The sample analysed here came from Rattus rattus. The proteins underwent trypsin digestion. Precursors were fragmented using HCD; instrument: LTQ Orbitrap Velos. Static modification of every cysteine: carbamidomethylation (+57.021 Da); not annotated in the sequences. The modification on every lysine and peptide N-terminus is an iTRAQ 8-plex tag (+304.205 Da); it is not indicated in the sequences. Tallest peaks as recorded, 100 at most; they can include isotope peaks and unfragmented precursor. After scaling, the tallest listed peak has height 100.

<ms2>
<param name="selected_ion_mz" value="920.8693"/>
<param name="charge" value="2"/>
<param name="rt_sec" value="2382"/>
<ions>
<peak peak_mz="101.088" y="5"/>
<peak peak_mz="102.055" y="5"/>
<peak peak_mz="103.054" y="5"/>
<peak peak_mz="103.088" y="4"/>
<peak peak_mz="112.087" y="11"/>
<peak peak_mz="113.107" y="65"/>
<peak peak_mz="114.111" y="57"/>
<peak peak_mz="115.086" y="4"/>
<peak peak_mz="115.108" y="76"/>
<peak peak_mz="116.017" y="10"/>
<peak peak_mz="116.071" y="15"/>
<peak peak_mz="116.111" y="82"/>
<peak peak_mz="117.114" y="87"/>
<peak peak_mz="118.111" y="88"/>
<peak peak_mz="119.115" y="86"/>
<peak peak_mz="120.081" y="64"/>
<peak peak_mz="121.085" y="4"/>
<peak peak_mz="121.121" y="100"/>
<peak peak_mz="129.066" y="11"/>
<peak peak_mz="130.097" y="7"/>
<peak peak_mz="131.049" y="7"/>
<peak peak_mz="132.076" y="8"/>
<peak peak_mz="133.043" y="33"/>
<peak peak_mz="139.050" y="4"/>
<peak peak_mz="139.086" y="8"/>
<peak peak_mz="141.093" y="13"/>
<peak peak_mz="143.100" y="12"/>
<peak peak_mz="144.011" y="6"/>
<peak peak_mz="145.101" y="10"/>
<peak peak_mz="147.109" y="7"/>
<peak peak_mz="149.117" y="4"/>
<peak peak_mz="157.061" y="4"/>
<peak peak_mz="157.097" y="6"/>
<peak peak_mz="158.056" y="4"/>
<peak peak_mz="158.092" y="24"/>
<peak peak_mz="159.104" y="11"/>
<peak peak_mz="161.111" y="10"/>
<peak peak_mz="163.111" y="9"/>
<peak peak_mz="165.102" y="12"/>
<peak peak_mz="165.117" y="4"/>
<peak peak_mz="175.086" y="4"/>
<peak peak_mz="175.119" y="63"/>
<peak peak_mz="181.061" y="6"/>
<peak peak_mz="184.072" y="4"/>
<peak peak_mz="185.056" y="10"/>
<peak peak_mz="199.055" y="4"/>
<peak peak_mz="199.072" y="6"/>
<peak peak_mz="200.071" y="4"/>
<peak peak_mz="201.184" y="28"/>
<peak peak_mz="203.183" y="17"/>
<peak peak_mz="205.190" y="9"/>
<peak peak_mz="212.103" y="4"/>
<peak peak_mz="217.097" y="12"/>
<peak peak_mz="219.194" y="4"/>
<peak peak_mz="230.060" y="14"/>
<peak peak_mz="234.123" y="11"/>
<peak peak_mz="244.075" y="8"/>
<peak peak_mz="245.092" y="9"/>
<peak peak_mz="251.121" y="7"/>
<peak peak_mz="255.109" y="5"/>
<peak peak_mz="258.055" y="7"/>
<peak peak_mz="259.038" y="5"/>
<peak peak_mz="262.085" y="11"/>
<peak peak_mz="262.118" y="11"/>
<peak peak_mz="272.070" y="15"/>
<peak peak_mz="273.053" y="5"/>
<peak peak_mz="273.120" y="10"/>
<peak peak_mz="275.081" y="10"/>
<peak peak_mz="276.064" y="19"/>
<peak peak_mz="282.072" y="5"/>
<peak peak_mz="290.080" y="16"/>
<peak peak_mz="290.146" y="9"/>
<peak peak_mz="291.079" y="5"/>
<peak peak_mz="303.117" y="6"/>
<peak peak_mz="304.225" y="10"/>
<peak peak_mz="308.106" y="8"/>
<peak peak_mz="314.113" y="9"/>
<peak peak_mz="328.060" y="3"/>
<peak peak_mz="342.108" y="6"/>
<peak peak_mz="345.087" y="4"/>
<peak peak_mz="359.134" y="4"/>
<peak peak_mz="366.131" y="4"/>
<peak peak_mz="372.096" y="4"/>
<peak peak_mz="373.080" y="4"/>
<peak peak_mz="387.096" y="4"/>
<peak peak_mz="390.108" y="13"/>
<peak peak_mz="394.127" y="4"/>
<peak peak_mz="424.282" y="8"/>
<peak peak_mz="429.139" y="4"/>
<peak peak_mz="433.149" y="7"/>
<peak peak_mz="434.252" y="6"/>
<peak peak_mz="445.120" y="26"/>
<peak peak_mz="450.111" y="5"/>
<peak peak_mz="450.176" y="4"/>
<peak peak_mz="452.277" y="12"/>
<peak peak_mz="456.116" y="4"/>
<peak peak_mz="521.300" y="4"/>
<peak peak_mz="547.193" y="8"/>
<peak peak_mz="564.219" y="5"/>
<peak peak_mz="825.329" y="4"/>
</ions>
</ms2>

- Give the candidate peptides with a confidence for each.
  FCECDNFNCDR
Reliability: very high
Could also be: -

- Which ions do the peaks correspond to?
  immonium E: 102.055
immonium R-NH3: 112.087
reporter ion: 113.107
reporter ion: 114.111
reporter ion: 115.108
reporter ion: 116.111
reporter ion: 117.114
reporter ion: 118.111
reporter ion: 119.115
reporter ion: 121.121
immonium C(cam): 133.043
y1-NH3: 158.092
y1: 175.119
y2-NH3: 273.120
y2: 290.146
a1: 424.282
y3-NH3: 433.149
y3: 450.176
b1: 452.277
y4-NH3: 547.193
y4: 564.219
y6: 825.329

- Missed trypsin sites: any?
  Count: 0.